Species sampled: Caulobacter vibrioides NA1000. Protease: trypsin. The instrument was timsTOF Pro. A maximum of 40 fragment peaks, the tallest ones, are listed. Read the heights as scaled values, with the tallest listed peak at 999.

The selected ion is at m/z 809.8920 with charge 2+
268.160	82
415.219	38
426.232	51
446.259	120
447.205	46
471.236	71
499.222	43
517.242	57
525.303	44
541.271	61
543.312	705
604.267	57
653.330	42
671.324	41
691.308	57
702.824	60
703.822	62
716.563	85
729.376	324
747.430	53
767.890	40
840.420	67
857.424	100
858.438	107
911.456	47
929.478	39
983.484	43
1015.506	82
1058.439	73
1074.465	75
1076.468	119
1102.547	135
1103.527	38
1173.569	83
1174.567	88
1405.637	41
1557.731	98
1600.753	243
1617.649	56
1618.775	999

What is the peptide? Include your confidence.
- LTAC[+57.0215]ASSAQGEPGEIK (99%)

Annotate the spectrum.
446.259 = y4; 543.312 = y5; 729.376 = y7; 857.424 = y8; 1015.506 = y10; 1102.547 = y11; 1173.569 = y12; 702.824 = y14²⁺; 517.242 = b5; 604.267 = b6; 691.308 = b7; 1076.468 = b11; 525.303 = y5-H2O; 840.420 = y8-NH3; 911.456 = y9-NH3; 1058.439 = b11-H2O; 1618.775 = parent; 1174.567 = y12+i